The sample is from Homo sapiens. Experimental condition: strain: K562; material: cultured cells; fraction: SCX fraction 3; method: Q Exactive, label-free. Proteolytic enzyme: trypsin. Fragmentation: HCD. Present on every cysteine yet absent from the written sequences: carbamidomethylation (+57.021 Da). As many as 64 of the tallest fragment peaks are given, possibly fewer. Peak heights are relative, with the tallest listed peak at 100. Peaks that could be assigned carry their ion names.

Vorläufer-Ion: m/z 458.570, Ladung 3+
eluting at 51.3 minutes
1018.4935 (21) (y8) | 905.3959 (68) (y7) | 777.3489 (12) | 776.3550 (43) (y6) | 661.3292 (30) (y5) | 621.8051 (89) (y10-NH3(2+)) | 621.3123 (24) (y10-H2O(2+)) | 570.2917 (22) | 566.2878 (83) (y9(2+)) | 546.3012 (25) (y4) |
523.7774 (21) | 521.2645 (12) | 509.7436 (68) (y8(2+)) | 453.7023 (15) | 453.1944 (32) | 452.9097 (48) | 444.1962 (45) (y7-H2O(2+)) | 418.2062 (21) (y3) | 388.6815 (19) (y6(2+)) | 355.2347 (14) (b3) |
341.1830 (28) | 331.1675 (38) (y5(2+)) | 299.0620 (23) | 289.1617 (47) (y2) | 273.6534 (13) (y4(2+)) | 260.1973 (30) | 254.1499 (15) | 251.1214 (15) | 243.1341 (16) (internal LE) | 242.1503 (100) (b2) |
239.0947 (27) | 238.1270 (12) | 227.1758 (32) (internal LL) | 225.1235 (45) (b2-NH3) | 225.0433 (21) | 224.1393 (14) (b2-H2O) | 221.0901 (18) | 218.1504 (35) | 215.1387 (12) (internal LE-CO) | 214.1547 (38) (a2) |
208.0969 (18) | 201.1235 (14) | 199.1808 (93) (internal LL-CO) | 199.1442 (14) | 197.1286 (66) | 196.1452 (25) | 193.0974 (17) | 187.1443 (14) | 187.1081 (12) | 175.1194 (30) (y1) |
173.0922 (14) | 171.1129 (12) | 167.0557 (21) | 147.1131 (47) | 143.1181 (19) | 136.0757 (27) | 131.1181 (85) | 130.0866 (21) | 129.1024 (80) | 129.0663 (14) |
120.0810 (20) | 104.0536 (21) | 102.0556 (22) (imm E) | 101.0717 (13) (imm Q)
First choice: LQLLEDDKENR with an M+1 precursor
Reliability: 0.90
Mods: none
Molecular formula: C57H97N17O22
Bonds covered: 9 of 10
Protein: Poly [ADP-ribose] polymerase 1 (PARP1, P09874)
Protein positions: 572-582
Protein's organism: Homo sapiens
Measured neutral mass: 1372.688 Da (M+1 peak)